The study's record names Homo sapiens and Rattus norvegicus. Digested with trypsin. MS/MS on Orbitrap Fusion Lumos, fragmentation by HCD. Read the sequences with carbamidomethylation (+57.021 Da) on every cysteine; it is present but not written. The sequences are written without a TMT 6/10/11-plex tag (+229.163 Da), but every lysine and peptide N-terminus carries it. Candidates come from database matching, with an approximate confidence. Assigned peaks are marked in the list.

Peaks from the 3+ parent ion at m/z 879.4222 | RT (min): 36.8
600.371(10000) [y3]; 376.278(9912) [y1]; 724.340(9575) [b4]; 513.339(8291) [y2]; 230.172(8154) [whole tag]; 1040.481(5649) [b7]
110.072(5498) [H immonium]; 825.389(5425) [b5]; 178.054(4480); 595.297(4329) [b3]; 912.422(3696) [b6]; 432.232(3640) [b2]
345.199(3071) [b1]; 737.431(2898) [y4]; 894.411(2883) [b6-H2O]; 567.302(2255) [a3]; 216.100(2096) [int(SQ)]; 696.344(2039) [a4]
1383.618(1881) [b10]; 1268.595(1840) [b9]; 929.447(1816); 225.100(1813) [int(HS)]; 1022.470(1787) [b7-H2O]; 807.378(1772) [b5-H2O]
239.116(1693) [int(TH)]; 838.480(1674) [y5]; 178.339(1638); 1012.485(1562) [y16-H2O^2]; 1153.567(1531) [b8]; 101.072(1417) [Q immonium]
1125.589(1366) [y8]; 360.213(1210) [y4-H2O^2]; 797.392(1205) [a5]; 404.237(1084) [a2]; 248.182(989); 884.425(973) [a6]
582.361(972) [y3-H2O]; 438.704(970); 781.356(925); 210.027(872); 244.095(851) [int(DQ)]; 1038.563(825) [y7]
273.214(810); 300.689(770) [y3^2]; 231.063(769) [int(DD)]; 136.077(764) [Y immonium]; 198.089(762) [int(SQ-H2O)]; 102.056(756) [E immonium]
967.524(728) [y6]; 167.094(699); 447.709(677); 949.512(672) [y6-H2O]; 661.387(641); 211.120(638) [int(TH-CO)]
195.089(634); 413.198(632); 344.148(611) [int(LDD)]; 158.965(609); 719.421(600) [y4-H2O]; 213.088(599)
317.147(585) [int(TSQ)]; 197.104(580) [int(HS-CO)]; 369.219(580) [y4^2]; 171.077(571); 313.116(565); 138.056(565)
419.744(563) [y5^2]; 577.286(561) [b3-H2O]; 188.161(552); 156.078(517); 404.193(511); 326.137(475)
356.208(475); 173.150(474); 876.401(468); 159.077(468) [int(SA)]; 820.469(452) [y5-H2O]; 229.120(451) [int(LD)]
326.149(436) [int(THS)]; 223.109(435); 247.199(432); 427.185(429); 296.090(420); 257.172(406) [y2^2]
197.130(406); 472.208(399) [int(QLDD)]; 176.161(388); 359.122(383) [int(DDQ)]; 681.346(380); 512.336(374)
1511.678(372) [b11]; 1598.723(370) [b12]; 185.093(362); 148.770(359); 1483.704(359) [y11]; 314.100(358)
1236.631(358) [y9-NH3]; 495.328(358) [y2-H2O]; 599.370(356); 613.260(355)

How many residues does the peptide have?
Residue count: 19.

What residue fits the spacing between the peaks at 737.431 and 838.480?
The separation is 101.049, consistent with threonine (T) at residue mass 101.048.

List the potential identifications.
- DSYETSQLDDQSAETHSHK (prob. 99%)

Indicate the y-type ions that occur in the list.
y1, y2, y3, y4, y5, y6, y7, y8 and y11.

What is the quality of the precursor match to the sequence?
Calc. m/z 879.4207, error +1.7 ppm.